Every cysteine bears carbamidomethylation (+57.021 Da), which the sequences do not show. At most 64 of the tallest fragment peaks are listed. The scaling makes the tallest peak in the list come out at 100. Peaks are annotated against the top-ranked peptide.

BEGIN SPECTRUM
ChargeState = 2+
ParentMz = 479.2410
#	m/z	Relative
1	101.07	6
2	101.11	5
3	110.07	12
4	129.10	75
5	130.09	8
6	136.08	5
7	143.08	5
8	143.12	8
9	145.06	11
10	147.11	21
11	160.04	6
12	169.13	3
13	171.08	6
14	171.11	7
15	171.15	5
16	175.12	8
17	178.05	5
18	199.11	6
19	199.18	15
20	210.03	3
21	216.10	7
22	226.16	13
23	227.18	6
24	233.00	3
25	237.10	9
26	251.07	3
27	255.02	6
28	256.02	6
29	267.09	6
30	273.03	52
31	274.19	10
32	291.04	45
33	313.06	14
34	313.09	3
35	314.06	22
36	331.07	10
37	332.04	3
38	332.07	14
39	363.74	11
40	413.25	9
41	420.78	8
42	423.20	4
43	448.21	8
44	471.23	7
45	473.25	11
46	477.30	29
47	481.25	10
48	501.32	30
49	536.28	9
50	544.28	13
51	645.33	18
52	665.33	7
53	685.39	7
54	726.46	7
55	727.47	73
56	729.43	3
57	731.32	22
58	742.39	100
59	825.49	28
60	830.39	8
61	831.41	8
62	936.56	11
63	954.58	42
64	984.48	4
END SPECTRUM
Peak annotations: 175.12 y1 +R, 473.25 y5, 544.28 y6 +A, 645.33 y7 +T, 742.39 y8 +P, 145.06 b2 +SG, 216.10 b3 +A
Sequences that fit:
1. SGAPTAGPGSR: 0.99
Modified residues: none
Chemical formula: C38H64N14O15
Precursor error: -0.1 ppm
Species: Mus musculus
Order not shown by the fragments: S1-G2, G7-S10

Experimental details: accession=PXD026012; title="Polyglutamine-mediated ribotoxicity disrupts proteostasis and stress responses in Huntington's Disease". The study covers Homo sapiens and Mus musculus. The study asks how polyglutamine-expanded huntingtin disrupts translation, leading to ribosome pausing, collisions and eIF5A depletion in Huntington's disease models. Proteomics was done on isolated polysomes, including RNase-digested polysomes, and on detergent-resistant aggregate fractions from HD mouse brain and cultured cells. Experimental condition: method: HCD, Orbitrap MS/MS peak list (MaxQuant). For digestion, trypsin was used. Note that fragments of known charge are reported as if singly charged.